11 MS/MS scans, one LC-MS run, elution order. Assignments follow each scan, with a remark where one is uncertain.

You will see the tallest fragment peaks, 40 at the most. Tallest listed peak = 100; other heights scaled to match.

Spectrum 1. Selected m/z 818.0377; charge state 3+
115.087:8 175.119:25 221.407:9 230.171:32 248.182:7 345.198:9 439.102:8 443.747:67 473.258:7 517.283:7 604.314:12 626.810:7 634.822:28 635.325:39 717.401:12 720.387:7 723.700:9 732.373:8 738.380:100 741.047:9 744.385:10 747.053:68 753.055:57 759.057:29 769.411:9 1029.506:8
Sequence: [TMT6plex]-DTASLSTT[Phospho]PSES[Phospho]PRAQATSR
Posterior probability: 0.35
Not ruled out: [TMT6plex]-DTASLS[Phospho]TTPSES[Phospho]PRAQATSR 0.30; [TMT6plex]-DTASLST[Phospho]TPSES[Phospho]PRAQATSR 0.15
The doubt is over which residue is modified.
Peak assignments (best match): {"y1": 175.119, "y8++": 443.747, "b1": 345.198, "b3": 517.283, "b4": 604.314, "b5": 717.401, "y12-H3PO4++": 634.822, "tag ion": 230.171, "y12-H3PO4++ iso1": 635.325}

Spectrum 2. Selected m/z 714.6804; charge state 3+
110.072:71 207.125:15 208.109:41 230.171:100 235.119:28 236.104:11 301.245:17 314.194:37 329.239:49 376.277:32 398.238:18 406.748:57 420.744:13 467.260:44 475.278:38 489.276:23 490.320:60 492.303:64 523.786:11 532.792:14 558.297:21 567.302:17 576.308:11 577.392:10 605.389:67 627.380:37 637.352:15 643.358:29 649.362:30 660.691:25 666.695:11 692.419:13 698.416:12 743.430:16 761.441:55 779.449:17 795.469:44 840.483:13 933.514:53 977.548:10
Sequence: [TMT6plex]-VYISSPHS[Phospho]S[Phospho]PAHNK[TMT6plex]
Posterior probability: 0.75
Not ruled out: [TMT6plex]-VYISS[Phospho]PHSS[Phospho]PAHNK[TMT6plex] 0.20
The doubt is over which residue is modified.
Peak assignments (best match): {"y1": 376.277, "y2": 490.320, "y3": 627.380, "y3++": 314.194, "y4": 698.416, "y5": 795.469, "y5++": 398.238, "b1": 329.239, "b2": 492.303, "b3": 605.389, "b4": 692.419, "b5": 779.449, "b5-H2O": 761.441, "a1": 301.245, "a3": 577.392, "int PH-CO": 207.125, "int PH": 235.119, "imm(H)": 110.072, "tag ion": 230.171}

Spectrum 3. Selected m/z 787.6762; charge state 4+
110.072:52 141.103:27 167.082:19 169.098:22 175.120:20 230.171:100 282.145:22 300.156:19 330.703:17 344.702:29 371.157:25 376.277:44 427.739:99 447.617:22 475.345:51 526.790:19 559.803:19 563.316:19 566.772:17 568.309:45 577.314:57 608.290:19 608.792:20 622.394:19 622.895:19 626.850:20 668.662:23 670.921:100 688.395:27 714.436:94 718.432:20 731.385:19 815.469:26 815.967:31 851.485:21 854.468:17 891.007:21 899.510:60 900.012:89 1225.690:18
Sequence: [TMT6plex]-RSSQPS[Phospho]PTTVPASDSPPAK[TMT6plex]QDVK[TMT6plex]
Posterior probability: 0.98
Mods: a TMT 6/10/11-plex tag on the N-terminus, phosphorylation on S6, a TMT 6/10/11-plex tag on K19 and a TMT 6/10/11-plex tag on K23
Order not shown by the fragments: R1-Q4, P5-V10, P11-A12, S13-D14, P17-K19, Q20-D21
Peak assignments: {"y1": 376.277, "y2": 475.345, "y4": 718.432, "y7++": 622.394, "y8++": 670.921, "y8+++": 447.617, "y9++": 714.436, "y11++": 815.469, "y13++": 899.510, "b4": 688.395, "b4++": 344.702, "b6-H3PO4": 854.468, "b6-H3PO4++": 427.739, "b8-H3PO4++": 526.790, "b8-H2O++": 566.772, "b9-H3PO4++": 577.314, "b10-H3PO4++": 626.850, "int PA-CO": 141.103, "int PA": 169.098, "int SPP": 282.145, "int PTT": 300.156, "int PASD": 371.157, "tag ion": 230.171, "y7++ iso1": 622.895, "y11++ iso1": 815.967, "y13++ iso1": 900.012}

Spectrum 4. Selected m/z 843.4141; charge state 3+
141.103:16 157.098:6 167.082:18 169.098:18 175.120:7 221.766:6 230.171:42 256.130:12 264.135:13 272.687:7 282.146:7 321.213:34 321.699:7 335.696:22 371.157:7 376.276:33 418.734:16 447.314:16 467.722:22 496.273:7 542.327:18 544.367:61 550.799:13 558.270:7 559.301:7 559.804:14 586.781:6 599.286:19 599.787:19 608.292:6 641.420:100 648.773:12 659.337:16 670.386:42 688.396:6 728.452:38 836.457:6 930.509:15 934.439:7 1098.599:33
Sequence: [TMT6plex]-RSS[Phospho]QPS[Phospho]PTTVPASDSPPAK[TMT6plex]
Posterior probability: 0.60
Not ruled out: [TMT6plex]-RS[Phospho]SQPS[Phospho]PTTVPASDSPPAK[TMT6plex] 0.35
The doubt is over which residue is modified.
Peak assignments (best match): {"y1": 376.276, "y2": 447.314, "y3": 544.367, "y3++": 272.687, "y4": 641.420, "y4++": 321.213, "y5": 728.452, "y7": 930.509, "y9": 1098.599, "b3-H3PO4": 542.327, "b4-H3PO4": 670.386, "b4-H3PO4++": 335.696, "b6-H3PO4": 934.439, "b6-H3PO4++": 467.722, "int PA-CO": 141.103, "int PA": 169.098, "int PAS": 256.130, "int SPP-H2O": 264.135, "int SPP": 282.146, "int PASD": 371.157, "int PTTVP": 496.273, "tag ion": 230.171}

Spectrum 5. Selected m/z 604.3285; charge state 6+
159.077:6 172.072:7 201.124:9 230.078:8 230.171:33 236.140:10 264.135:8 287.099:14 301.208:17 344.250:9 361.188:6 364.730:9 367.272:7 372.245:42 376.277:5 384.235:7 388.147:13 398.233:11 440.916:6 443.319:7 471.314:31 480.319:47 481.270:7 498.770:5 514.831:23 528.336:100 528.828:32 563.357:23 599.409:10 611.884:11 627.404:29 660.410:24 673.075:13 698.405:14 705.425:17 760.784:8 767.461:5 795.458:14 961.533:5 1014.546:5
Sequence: [TMT6plex]-AAVGVTGNDITT[Phospho]PPNK[TMT6plex]EPPPS[Phospho]PEK[TMT6plex]K[TMT6plex]
Posterior probability: 0.60
Not ruled out: [TMT6plex]-AAVGVTGNDIT[Phospho]TPPNK[TMT6plex]EPPPS[Phospho]PEK[TMT6plex]K[TMT6plex] 0.20; [TMT6plex]-AAVGVT[Phospho]GNDITTPPNK[TMT6plex]EPPPS[Phospho]PEK[TMT6plex]K[TMT6plex] 0.15
The doubt is over which residue is modified.
Peak assignments (best match): {"y1": 376.277, "y2++": 367.272, "y4++": 480.319, "y7+++": 440.916, "b1": 301.208, "b2": 372.245, "b3": 471.314, "b4": 528.336, "b5": 627.404, "b9": 1014.546, "y5-H3PO4++": 514.831, "y6-H3PO4++": 563.357, "y7-H3PO4++": 611.884, "y8-H3PO4++": 660.410, "b7-H2O": 767.461, "a2": 344.250, "a3": 443.319, "a5": 599.409, "int TG": 159.077, "int GN": 172.072, "int VT": 201.124, "int ND": 230.078, "int GND": 287.099, "int TGND": 388.147, "int PNK[TMT6plex]E": 698.405, "int PPNK[TMT6plex]E": 795.458, "tag ion": 230.171}

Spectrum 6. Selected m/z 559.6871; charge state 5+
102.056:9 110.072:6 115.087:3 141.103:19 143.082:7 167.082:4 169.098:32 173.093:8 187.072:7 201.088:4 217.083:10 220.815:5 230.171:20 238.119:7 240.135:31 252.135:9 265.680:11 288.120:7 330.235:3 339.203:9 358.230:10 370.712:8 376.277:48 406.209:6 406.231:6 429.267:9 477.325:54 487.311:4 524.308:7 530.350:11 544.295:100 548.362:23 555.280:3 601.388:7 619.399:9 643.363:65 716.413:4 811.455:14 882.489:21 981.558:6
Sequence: [TMT6plex]-QADVPAAVTDAAATT[Phospho]PAAEDAATK[TMT6plex]
Posterior probability: 0.65
Not ruled out: [TMT6plex]-QADVPAAVTDAAAT[Phospho]TPAAEDAATK[TMT6plex] 0.15; [TMT6plex]-QADVPAAVT[Phospho]DAAATTPAAEDAATK[TMT6plex] 0.10
The doubt is over which residue is modified.
Peak assignments (best match): {"y1": 376.277, "y2": 477.325, "y3": 548.362, "y4": 619.399, "b1": 358.230, "b2": 429.267, "b3": 544.295, "b4": 643.363, "b6": 811.455, "b7": 882.489, "b8": 981.558, "y3-H2O": 530.350, "y3-H2O++": 265.680, "y4-H2O": 601.388, "y5-H2O": 716.413, "a1": 330.235, "int AA-CO": 115.087, "int PA-CO": 141.103, "int AA": 143.082, "int PA": 169.098, "int AT": 173.093, "int AD": 187.072, "int AE": 201.088, "int TD": 217.083, "int PAA": 240.135, "int TDA": 288.120, "int VPAA": 339.203, "int PAAVTD": 555.280, "imm(E)": 102.056, "tag ion": 230.171}

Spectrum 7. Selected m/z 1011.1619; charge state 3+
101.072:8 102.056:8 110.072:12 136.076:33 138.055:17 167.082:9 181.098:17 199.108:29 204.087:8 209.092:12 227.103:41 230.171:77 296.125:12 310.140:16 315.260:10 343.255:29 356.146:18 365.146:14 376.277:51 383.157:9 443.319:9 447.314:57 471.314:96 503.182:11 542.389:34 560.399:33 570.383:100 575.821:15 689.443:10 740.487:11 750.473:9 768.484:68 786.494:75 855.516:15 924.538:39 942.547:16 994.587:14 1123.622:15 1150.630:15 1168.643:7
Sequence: [TMT6plex]-LQVPTPEEM[Oxidation]SNLT[Phospho]PESS[Phospho]PELAK[TMT6plex]
Posterior probability: 0.65
Not ruled out: [TMT6plex]-LQVPTPEEM[Oxidation]S[Phospho]NLTPESS[Phospho]PELAK[TMT6plex] 0.20
The doubt is over which residue is modified.
Peak assignments (best match): {"y1": 376.277, "y2": 447.314, "y3": 560.399, "y4": 689.443, "y5": 786.494, "b1": 343.255, "b2": 471.314, "b3": 570.383, "b5": 768.484, "b7": 994.587, "b8": 1123.622, "y6-H3PO4": 855.516, "y7-H3PO4": 942.547, "y9-H3PO4": 1168.643, "b5-H2O": 750.473, "a1": 315.260, "a2": 443.319, "a3": 542.389, "a5": 740.487, "int PT-H2O": 181.098, "int PT": 199.108, "int PE-H2O": 209.092, "int PE": 227.103, "int PEE": 356.146, "int PEEM[Oxidation]": 503.182, "imm(Q)": 101.072, "imm(E)": 102.056, "tag ion": 230.171}

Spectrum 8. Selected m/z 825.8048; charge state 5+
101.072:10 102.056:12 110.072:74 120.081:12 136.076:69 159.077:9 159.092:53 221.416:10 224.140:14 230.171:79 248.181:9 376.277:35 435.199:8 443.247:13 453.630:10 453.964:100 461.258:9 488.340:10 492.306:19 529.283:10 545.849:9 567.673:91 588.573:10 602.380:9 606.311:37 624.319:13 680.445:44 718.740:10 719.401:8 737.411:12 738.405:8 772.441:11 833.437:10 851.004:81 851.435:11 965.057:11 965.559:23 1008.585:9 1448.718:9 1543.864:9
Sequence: [TMT6plex]-SGSYLNS[Phospho]S[Phospho]INSAWSEHSLDPEDIRDELK[TMT6plex]K[TMT6plex]
Posterior probability: 0.20
Not ruled out: [TMT6plex]-SGSYLNS[Phospho]SINS[Phospho]AWSEHSLDPEDIRDELK[TMT6plex]K[TMT6plex] 0.15; [TMT6plex]-SGSYLNS[Phospho]SINSAWS[Phospho]EHSLDPEDIRDELK[TMT6plex]K[TMT6plex] 0.15; [TMT6plex]-SGSYLNSS[Phospho]INSAWS[Phospho]EHSLDPEDIRDELK[TMT6plex]K[TMT6plex] 0.10
The doubt is over which residue is modified.
Peak assignments (best match): {"y1": 376.277, "y4++": 488.340, "y5++": 545.849, "y7++": 680.445, "y7+++": 453.964, "y8+++": 492.306, "y10++": 851.004, "y10+++": 567.673, "y12++": 965.057, "y13++": 1008.585, "b3": 461.258, "b4": 624.319, "b5": 737.411, "b3-H2O": 443.247, "b4-H2O": 606.311, "b5-H2O": 719.401, "b6-H2O": 833.437, "int SA": 159.077, "imm(E)": 102.056, "imm(H)": 110.072, "imm(Y)": 136.076, "imm(W)": 159.092, "tag ion": 230.171, "y12++ iso1": 965.559}

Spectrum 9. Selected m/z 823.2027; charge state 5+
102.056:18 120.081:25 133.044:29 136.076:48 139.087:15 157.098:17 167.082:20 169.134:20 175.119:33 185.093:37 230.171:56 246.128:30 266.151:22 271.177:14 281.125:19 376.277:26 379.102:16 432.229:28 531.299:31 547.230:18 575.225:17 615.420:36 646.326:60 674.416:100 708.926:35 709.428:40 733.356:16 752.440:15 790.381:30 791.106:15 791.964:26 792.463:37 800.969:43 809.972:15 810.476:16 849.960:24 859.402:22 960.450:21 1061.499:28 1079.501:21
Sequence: [TMT6plex]-DSVDSGSTTPNS[Phospho]PVSESALC[Carbamidomethyl]IPSS[Phospho]PK[TMT6plex]YDTLIIR
Posterior probability: 0.50
Not ruled out: [TMT6plex]-DSVDSGSTTPNSPVSES[Phospho]ALC[Carbamidomethyl]IPSS[Phospho]PK[TMT6plex]YDTLIIR 0.10; [TMT6plex]-DSVDSGSTTPNSPVS[Phospho]ESALC[Carbamidomethyl]IPSS[Phospho]PK[TMT6plex]YDTLIIR 0.10; [TMT6plex]-DSVDSGS[Phospho]TTPNSPVSESALC[Carbamidomethyl]IPSS[Phospho]PK[TMT6plex]YDTLIIR 0.05
The doubt is over which residue is modified.
Peak assignments (best match): {"y1": 175.119, "y5": 615.420, "y9++": 674.416, "y12++": 849.960, "b2": 432.229, "b3": 531.299, "b4": 646.326, "b5": 733.356, "b6": 790.381, "b9": 1079.501, "y2-NH3": 271.177, "y10-H3PO4++": 708.926, "y11-H3PO4++": 752.440, "y12-H3PO4++": 800.969, "b7-H2O": 859.402, "b8-H2O": 960.450, "b9-H2O": 1061.499, "int PS-CO": 157.098, "int PS-H2O": 167.082, "int PS": 185.093, "int PNS[Phospho]": 379.102, "int PNS[Phospho]PV": 575.225, "imm(E)": 102.056, "imm(C(cam))": 133.044, "imm(Y)": 136.076, "tag ion": 230.171, "y10-H3PO4++ iso1": 709.428}

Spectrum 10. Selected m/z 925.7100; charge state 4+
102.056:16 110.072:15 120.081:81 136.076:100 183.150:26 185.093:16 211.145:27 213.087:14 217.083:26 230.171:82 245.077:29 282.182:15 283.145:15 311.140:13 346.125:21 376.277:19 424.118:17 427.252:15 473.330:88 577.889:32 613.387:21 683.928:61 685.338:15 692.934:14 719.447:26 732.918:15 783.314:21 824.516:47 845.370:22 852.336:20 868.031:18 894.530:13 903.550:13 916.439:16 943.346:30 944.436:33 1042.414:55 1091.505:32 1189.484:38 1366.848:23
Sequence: [TMT6plex]-AGS[Phospho]EEC[Carbamidomethyl]VFYTDEVASPLAPDLAK[TMT6plex]AS[Phospho]PK[TMT6plex]
Posterior probability: 0.99
Mods: a TMT 6/10/11-plex tag on the N-terminus, phosphorylation on S3, carbamidomethylation on C6, a TMT 6/10/11-plex tag on K23, phosphorylation on S25 and a TMT 6/10/11-plex tag on K27
Order not shown by the fragments: A1-E5, Y9-A18, P19-S25
Peak assignments: {"y1": 376.277, "y2": 473.330, "y9++": 732.918, "b5": 783.314, "b6": 943.346, "b7": 1042.414, "b8": 1189.484, "y4-H3PO4": 613.387, "y7-H3PO4++": 577.889, "y9-H3PO4": 1366.848, "y9-H3PO4++": 683.928, "y10-H3PO4++": 719.447, "y12-H3PO4++": 824.516, "y13-H3PO4++": 868.031, "y14-H3PO4++": 903.550, "b3-H3PO4": 427.252, "b5-H3PO4": 685.338, "b6-H3PO4": 845.370, "b7-H3PO4": 944.436, "b8-H3PO4": 1091.505, "int PL-CO": 183.150, "int SP": 185.093, "int PL": 211.145, "int PD": 213.087, "int TD": 217.083, "int DE": 245.077, "int PLA": 282.182, "int FY-CO": 283.145, "int FY": 311.140, "int TDE": 346.125, "imm(E)": 102.056, "imm(F)": 120.081, "imm(Y)": 136.076, "tag ion": 230.171}

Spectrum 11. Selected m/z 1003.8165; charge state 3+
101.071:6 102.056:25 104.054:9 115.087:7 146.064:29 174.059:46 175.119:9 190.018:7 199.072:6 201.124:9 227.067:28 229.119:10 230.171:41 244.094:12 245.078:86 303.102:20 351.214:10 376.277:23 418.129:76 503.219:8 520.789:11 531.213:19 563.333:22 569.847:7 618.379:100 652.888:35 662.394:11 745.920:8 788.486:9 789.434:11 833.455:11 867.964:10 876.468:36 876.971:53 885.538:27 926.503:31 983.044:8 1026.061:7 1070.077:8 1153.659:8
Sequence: [Acetyl]-MEDIDQSSLVSSSADS[Phospho]PPRPPPAFK[TMT6plex]
Posterior probability: 0.99
Mods: acetylation on the N-terminus, phosphorylation on S16 and a TMT 6/10/11-plex tag on K25
Order not shown by the fragments: D5-S16, P18-R19, P21-F24
Peak assignments: {"y1": 376.277, "y5": 788.486, "y6": 885.538, "y8++": 569.847, "y9++": 618.379, "b1": 174.059, "b2": 303.102, "b3": 418.129, "b4": 531.213, "y10-H3PO4++": 652.888, "y12-H3PO4++": 745.920, "y13-H3PO4++": 789.434, "y15-H3PO4++": 876.468, "y18-H3PO4++": 1026.061, "a1": 146.064, "a4": 503.219, "int SL": 201.124, "int ED-H2O": 227.067, "int DI": 229.119, "int DQ": 244.094, "int ED": 245.078, "int PPR": 351.214, "imm(Q)": 101.071, "imm(E)": 102.056, "imm(M)": 104.054, "tag ion": 230.171, "y15-H3PO4++ iso1": 876.971}

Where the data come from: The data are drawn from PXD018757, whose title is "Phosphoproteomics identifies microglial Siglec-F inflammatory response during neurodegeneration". The analysed material came from Mus musculus. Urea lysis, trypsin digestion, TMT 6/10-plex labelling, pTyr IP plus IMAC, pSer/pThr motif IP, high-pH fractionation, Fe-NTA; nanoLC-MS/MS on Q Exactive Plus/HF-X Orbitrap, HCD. Experimental condition: method: TMT labelled, phosphopeptide enrichment, LC-MS/MS. Digestion was done with trypsin. The spectra were recorded with HCD fragmentation.